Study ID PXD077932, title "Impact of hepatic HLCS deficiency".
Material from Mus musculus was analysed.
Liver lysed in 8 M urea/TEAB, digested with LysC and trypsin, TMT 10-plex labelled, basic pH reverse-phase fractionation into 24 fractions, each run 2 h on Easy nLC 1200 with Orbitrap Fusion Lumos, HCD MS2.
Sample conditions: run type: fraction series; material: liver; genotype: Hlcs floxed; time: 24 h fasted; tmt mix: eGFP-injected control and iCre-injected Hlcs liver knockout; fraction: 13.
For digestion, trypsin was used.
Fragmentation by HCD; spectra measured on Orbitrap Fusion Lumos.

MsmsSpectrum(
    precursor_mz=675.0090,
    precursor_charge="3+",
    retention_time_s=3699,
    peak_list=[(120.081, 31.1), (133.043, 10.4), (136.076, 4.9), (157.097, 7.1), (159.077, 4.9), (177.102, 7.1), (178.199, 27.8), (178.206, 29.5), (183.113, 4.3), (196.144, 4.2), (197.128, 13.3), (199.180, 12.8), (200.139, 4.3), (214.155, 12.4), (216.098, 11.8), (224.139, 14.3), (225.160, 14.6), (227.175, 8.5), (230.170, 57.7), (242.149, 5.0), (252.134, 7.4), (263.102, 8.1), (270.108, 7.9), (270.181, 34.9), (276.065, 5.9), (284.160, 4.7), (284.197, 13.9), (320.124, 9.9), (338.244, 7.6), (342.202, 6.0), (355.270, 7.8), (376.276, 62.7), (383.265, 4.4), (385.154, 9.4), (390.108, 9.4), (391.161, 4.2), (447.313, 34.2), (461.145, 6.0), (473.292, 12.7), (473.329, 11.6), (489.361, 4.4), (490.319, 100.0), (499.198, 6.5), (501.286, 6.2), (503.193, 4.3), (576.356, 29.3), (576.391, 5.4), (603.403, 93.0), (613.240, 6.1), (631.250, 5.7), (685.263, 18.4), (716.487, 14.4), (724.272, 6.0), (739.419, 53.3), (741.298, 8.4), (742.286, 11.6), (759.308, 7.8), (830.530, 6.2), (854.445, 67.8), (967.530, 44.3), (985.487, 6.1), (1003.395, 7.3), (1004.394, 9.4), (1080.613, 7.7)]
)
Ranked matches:
#1 QLC[+57.0215]DNAGFDATNILNK[+229.1629] - confident
Modifications: carbamidomethylation on C3 and a TMT 6/10/11-plex tag on K16
Calculated mass: 2022.0043 Da
Precursor error: +0.4 ppm
Matched intensity: 54%
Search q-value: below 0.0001
Order not shown by the fragments: Q1-L2, C3-N5, A6-G7, F8-T11
Interpreted peaks: 120.081 (immonium F), 133.043 (immonium C(cam)), 199.180 (internal IL-CO), 214.155 (a2), 216.098 (internal TN), 224.139 (b2-H2O), 227.175 (internal IL), 230.170 (tag ion), 242.149 (b2), 263.102 (internal FD), 276.065 (internal C[+57.0215]D), 320.124 (internal GFD), 376.276 (y1), 385.154 (b3-NH3), 390.108 (internal C[+57.0215]DN), 391.161 (internal AGFD), 461.145 (internal C[+57.0215]DNA), 473.292 (y2-NH3), 490.319 (y2), 499.198 (b4-H2O), 503.193 (internal LC[+57.0215]DN), 603.403 (y3), 613.240 (b5-H2O), 631.250 (b5), 685.263 (b6-NH3), 716.487 (y4), 741.298 (b7-H2O), 742.286 (b7-NH3), 759.308 (b7), 830.530 (y5), 1003.395 (b9-H2O)